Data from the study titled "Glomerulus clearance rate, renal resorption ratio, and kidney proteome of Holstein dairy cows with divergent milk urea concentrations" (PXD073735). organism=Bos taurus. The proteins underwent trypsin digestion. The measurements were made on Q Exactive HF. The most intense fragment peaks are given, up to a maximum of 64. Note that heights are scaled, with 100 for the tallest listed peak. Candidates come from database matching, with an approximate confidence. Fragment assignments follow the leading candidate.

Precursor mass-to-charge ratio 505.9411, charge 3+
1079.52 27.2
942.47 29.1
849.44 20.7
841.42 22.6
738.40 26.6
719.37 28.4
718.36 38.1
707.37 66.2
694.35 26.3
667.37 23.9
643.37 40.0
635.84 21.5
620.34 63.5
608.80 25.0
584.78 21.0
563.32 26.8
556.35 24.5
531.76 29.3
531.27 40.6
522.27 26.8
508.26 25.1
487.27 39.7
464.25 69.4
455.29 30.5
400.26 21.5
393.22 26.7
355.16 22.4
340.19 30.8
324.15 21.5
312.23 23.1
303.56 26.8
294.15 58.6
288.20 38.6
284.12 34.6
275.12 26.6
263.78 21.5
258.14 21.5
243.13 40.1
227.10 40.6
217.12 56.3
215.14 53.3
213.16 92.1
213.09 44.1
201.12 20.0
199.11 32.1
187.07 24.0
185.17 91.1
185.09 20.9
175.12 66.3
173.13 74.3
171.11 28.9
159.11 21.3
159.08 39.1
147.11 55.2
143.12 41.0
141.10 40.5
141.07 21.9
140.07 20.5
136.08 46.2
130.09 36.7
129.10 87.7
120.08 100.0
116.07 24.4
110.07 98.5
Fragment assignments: 147.11: y1, 294.15: y2, 393.22: y3, 464.25: y4, 563.32: y5, 620.34: y6, 707.37: y7, 849.44: y9, 531.27: y11(2+), 213.16: b2, 312.23: b3, 455.29: b4, 667.37: b6, 738.40: b7, 129.10: y1-H2O, 130.09: y1-NH3, 400.26: y4-CH4SO, 556.35: y6-CH4SO, 643.37: y7-CH4SO, 522.27: y11-H2O(2+), 185.17: a2, 340.19: internal-VE[+14.0157]P, 355.16: internal-PDAA
Assignment: VLVE[+14.0157]PDAASGVAVM[+15.9949]K
How sure: 0.90
Could also be: nothing close
Mods: methylation on E4 and oxidation on M14
Calculated mass: 1514.8014 Da
Precursor mass error: +0.0 ppm
Backbone bonds with an ion: 12 of 14
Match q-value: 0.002